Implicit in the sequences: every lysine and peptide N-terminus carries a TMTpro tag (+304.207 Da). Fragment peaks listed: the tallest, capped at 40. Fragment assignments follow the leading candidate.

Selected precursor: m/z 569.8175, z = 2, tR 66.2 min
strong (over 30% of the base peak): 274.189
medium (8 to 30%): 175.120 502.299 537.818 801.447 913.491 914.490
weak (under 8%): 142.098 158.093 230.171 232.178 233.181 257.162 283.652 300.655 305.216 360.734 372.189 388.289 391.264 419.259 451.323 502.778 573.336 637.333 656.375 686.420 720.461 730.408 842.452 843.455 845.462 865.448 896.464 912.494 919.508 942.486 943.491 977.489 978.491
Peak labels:
mz,ion
175.120,y1 +R
274.189,y2 +V
502.299,y4 +LD
573.336,y5 +A
419.259,b1 +N
637.333,b3 +M[Oxidation]A
865.448,b5 +LD
158.093,y1-NH3
257.162,y2-NH3
372.189,y3-NH3
656.375,y6-CH4SO
686.420,b4-CH4SO
801.447,b5-CH4SO
391.264,a1
537.818,precursor-CH4SO^2+
305.216,whole tag
Best candidate: NM[Oxidation]ALDVR, 0.99
Mods: oxidation on M2
Molecular formula: C41[13C]7H84N12[15N]2O15S
Precursor mass error: +5.9 ppm
Bonds covered: 5 of 6
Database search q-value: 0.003
Observed mass: 1137.620 Da
Stretches of unproven order: L4-D5

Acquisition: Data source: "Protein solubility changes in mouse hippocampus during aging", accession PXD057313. The biological source of the sample is Mus musculus. Digestion was done with trypsin. Acquisition: HCD on Orbitrap Exploris 480.